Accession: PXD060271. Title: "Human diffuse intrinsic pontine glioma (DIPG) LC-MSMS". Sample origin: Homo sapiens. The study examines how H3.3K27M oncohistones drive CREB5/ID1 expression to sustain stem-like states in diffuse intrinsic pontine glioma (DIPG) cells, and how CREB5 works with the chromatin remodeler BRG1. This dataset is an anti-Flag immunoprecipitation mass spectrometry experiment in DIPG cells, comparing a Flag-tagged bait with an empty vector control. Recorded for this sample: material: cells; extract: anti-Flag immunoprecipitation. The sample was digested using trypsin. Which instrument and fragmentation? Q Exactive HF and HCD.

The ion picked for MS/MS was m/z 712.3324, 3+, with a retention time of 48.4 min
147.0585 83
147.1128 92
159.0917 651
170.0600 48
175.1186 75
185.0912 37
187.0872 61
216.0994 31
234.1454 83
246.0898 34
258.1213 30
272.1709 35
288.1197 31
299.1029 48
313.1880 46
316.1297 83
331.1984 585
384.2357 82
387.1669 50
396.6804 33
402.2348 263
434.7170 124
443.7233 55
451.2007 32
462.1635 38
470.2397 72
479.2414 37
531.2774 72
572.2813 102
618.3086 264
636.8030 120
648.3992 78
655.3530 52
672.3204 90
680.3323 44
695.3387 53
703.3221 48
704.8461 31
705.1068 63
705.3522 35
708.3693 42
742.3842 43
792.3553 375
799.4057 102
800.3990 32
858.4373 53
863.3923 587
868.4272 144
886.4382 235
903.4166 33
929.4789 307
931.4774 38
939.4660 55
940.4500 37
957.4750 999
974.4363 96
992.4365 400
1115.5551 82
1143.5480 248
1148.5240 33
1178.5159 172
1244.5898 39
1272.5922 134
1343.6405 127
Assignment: AGVRPSSSGSAWEAC(+71.04)SEAPSK (0.90)
Modifications: propionamide on C15 | Chemical formula: C88H139N27O33S | Precursor mass error: +0.2 ppm | Share of listed intensity explained: 87% | Cleavages seen: 15 of 20 | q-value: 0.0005 | Protein: General transcription factor 3C polypeptide 1 (GTF3C1, Q12789) | Protein positions: 839-859 | Stretches of unproven order: A1-R4, P5-S7
Fragment assignments: y1 = 147.11; Imm-W = 159.09; int PS = 185.09; int GSA = 216.10; y2 = 234.15; int AC(+71.04) = 246.09; int AW = 258.12; int SEA = 288.12; y3-H2O = 313.19; int WE = 316.13; y3 = 331.20; b4 = 384.24; int AWE = 387.17; y7(2+) = 396.68; y4 = 402.23; b10-H2O(2+) = 434.72; b10(2+) = 443.72; int EAC(+71.04)S = 462.16; b11-H2O(2+) = 470.24; b11(2+) = 479.24; y5 = 531.28; b12(2+) = 572.28; y6 = 618.31; b13(2+) = 636.80; b7 = 655.35; b14(2+) = 672.32; b8 = 742.38; y7 = 792.36; b9 = 799.41; a10 = 858.44; y8 = 863.39; b10-H2O = 868.43; b10 = 886.44; a11 = 929.48; b11-H2O = 939.47; b11-NH3 = 940.45; b11 = 957.48; y9 = 992.44; a12 = 1115.56; b12 = 1143.55; y10 = 1178.52; b13 = 1272.59; b14 = 1343.64